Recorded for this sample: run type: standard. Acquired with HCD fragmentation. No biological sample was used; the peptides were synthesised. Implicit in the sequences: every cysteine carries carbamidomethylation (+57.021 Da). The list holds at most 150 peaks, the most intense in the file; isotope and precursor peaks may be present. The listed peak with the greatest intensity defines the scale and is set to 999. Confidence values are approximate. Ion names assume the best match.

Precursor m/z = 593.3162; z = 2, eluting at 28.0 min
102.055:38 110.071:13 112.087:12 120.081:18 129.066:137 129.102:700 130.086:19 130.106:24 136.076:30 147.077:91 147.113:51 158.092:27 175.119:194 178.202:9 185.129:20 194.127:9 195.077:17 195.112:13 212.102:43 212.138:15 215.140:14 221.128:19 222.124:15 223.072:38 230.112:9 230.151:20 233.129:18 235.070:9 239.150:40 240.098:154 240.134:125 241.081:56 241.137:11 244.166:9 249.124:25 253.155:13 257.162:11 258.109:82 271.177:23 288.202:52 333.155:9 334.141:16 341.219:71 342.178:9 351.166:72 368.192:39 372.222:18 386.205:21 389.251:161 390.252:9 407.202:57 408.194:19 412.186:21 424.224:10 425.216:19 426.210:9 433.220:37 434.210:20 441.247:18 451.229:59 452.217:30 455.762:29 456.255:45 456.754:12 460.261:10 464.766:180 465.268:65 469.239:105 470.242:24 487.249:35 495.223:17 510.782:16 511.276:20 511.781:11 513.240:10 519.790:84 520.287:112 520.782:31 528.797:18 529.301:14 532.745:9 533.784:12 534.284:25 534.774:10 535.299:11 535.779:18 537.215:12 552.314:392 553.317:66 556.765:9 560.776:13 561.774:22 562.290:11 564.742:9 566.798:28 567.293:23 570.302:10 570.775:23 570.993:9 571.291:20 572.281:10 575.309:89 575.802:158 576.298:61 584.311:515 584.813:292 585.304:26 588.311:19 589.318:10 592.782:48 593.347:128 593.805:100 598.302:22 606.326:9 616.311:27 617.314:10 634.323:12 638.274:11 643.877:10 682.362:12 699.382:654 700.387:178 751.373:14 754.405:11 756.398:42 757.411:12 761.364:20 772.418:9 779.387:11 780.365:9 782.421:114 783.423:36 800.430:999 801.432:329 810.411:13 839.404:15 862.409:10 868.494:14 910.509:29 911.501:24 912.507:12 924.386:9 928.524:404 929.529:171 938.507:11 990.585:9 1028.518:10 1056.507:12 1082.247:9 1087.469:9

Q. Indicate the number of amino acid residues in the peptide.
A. Number of residues: 9.

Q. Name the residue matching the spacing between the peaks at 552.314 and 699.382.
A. Measured gap 147.068 versus residue mass 147.068: a match to phenylalanine (F).

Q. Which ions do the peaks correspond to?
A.
175.119 y1+
288.202 y2+
389.251 y3+
552.314 y4+
699.382 y5+
800.430 y6+
928.524 y7+
464.766 y7++
528.797 y8++
258.109 b2+
386.205 b3+
487.249 b4+
634.323 b5+
158.092 y1-NH3+
271.177 y2-NH3+
372.222 y3-NH3+
682.362 y5-NH3+
782.421 y6-H2O+
910.509 y7-H2O+
911.501 y7-NH3+
455.762 y7-H2O++
456.255 y7-NH3++
519.790 y8-H2O++
520.287 y8-NH3++
240.098 b2-H2O+
241.081 b2-NH3+
368.192 b3-H2O+
469.239 b4-H2O+
616.311 b5-H2O+
780.365 b6-NH3+
102.055 a1+
230.112 a2+
606.326 a5+
584.311 prec-H2O++
212.138 int KT-H2O
215.140 int TL
221.128 int TF-CO
230.151 int KT
249.124 int TF
257.162 int QK
412.186 int TFY
112.087 Imm-R-NH3
120.081 Imm-F
136.076 Imm-Y
390.252 y3+ iso1
456.754 y7-NH3++ iso1
465.268 y7++ iso1
470.242 b4-H2O+ iso1
529.301 y8++ iso1
553.317 y4+ iso1
584.813 prec-H2O++ iso1
617.314 b5-H2O+ iso1
700.387 y5+ iso1
783.423 y6-H2O+ iso1
801.432 y6+ iso1
912.507 y7-NH3+ iso1
929.529 y7+ iso1

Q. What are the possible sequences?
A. EQKTFYTLR
Confidence: very strong

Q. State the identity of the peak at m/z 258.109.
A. m/z: 258.109 | Ion: b2+ | Description: the first 2 residues (EQ), charge 1+

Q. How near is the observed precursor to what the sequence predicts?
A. Against the calculated m/z of 593.3168, the error is -0.9 ppm.